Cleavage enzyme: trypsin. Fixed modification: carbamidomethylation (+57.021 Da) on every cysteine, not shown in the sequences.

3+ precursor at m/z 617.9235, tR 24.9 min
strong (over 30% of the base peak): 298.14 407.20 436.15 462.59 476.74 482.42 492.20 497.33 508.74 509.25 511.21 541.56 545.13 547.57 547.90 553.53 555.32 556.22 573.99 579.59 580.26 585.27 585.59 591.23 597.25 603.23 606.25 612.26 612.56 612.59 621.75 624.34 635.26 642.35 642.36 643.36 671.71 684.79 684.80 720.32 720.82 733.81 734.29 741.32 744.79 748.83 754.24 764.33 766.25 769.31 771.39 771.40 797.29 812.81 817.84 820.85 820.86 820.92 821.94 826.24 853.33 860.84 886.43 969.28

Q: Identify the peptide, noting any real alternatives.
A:
  INSAVY(+79.97)S(+79.97)ADESLSAHK: 98%

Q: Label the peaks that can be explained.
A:
- 298.14: b3-NH3
- 555.32: y5
- 585.27: precursor-H3PO4^3
- 624.34: y6-H2O
- 635.26: y11-H3PO4^2
- 642.36: y6
- 684.80: y12-H3PO4^2
- 720.32: y13-H3PO4^2
- 720.82: y13-H3PO4^2+i
- 769.31: y13^2
- 771.40: y7
- 812.81: y14^2
- 820.85: y15-H3PO4^2
- 853.33: b15^2
- 860.84: y15-H2O^2
- 886.43: y8

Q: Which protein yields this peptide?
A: PR domain zinc finger protein 4 (PRDM4, Q9UKN5), residues 786 to 801.

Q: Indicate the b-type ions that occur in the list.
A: b15.